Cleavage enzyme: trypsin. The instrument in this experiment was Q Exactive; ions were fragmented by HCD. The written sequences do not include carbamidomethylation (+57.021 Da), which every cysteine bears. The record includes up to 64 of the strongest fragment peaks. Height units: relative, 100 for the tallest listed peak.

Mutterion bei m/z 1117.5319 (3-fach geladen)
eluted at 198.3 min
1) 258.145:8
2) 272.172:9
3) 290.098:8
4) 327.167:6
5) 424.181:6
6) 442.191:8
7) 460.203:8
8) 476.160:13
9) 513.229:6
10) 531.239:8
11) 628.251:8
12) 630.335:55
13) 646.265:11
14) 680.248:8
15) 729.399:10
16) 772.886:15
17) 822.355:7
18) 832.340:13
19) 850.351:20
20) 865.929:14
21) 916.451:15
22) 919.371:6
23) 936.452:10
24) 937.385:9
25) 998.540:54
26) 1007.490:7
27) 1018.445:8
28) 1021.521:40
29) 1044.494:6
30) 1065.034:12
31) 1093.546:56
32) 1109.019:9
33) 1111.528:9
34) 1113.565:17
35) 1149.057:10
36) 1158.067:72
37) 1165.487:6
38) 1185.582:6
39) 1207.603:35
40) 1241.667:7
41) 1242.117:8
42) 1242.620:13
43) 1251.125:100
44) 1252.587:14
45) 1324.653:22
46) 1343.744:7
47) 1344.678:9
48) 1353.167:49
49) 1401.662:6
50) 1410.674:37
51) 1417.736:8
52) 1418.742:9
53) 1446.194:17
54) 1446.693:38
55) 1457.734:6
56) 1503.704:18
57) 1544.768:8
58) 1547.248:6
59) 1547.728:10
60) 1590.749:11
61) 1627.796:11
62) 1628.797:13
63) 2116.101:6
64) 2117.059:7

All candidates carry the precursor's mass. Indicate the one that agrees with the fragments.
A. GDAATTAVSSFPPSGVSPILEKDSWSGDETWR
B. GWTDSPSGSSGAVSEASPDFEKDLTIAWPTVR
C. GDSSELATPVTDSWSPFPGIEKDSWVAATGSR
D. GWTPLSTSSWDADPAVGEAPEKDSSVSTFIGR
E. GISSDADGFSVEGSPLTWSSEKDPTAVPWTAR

The peptide is GISSDADGFSVEGSPLTWSSEKDPTAVPWTAR (E). For the b and y ions, the match counts are 2 for A, 3 for B, 2 for C, 1 for D and 29 for E.

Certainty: near certain, 99%
Ions assigned:
258.145 → b3
290.098 → SSD internal
327.167 → b4-18
442.191 → b5-18
460.203 → b5
513.229 → b6-18
531.239 → b6
628.251 → b7-18
630.335 → y5
646.265 → b7
729.399 → y6
772.886 → y14(2+)
832.340 → b9-18
850.351 → b9
865.929 → y15(2+)
916.451 → y16(2+)
919.371 → b10-18
937.385 → b10
998.540 → y9
1018.445 → b11-18
1021.521 → y18(2+)
1065.034 → y19(2+)
1093.546 → y20(2+)
1111.528 → precursor-18(3+)
1113.565 → y10
1149.057 → y21-18(2+)
1158.067 → y21(2+)
1165.487 → b12
1207.603 → y22(2+)
1241.667 → y11
1242.117 → y23-18(2+)
1242.620 → y23-18(2+) iso1
1251.125 → y23(2+)
1324.653 → y24(2+)
1353.167 → y25(2+)
1401.662 → y26-18(2+)
1410.674 → y26(2+)
1446.194 → y27(2+)
1446.693 → y27(2+) iso1
1457.734 → y13
1503.704 → y28(2+)
1544.768 → y14
1590.749 → y30(2+)